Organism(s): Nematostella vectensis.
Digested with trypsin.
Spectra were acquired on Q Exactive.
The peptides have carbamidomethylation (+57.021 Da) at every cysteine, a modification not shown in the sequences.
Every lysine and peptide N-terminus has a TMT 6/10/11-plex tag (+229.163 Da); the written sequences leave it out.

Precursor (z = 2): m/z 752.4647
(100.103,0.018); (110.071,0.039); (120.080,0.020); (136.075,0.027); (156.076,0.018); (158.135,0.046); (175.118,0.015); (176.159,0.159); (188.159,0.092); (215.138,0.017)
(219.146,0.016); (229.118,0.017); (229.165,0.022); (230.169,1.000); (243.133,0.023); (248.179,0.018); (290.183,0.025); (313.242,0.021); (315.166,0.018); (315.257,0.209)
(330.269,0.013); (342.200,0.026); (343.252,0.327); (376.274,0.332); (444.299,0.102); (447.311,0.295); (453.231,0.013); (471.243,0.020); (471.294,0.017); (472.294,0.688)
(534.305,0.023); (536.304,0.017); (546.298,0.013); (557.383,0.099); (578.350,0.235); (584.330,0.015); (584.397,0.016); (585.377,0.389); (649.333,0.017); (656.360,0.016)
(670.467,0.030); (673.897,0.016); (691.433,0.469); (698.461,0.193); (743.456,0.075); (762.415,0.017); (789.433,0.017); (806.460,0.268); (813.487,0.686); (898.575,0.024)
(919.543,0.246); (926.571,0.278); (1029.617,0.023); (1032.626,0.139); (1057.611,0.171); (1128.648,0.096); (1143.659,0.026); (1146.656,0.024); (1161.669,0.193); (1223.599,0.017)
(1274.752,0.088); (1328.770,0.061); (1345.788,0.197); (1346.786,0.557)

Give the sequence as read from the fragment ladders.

The precursor, m/z 752.4647 with charge state 2+, has neutral mass 1502.915 Da.

With water plus a proton (19.018) as the starting point, the y ladder from the C-terminus reads:
y1 376.274: +357.256 = K(+229.16)
y2 447.311: +71.037 = A
y3 578.350: +131.039 = M
y4 691.433: +113.083 = L/I
y5 806.460: +115.027 = D
y6 919.543: +113.083 = L/I
y7 1032.626: +113.083 = L/I
y8 1161.669: +129.043 = E
Step from the final y ion to the whole peptide (MH+): 342.25 = L/I with the terminal +229.16

Here is the b series, read from the N-terminus and starting from a proton (1.007):
b1 343.252: +342.245 = L/I with the terminal +229.16
b2 472.294: +129.042 = E
b3 585.377: +113.083 = L/I
b4 698.461: +113.084 = L/I
b5 813.487: +115.026 = D
b6 926.571: +113.084 = L/I
b7 1057.611: +131.040 = M
b8 1128.648: +71.037 = A
Gap between the last b ion and the whole peptide (MH+, less water): 357.26 = K(+229.16)

Result: LEIIDLMAK, 1502.915 Da (calculated). Caveat: nothing in these steps tells L from I.

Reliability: near certain
Fragment assignments: int EI-CO at 215.138, int ID at 229.118, whole tag at 230.169, int EI at 243.133, a1 at 315.257, int IID at 342.200, b1 at 343.252, y1 at 376.274, a2 at 444.299, y2 at 447.311, int EIID at 471.243, b2 at 472.294, a3 at 557.383, y3 at 578.350, b3 at 585.377, a4 at 670.467, y4 at 691.433, b4 at 698.461, p-H2O++ at 743.456, y5-NH3 at 789.433, y5 at 806.460, b5 at 813.487, a6 at 898.575, y6 at 919.543, b6 at 926.571, a7 at 1029.617, y7 at 1032.626, b7 at 1057.611, b8 at 1128.648, y8-H2O at 1143.659, y8 at 1161.669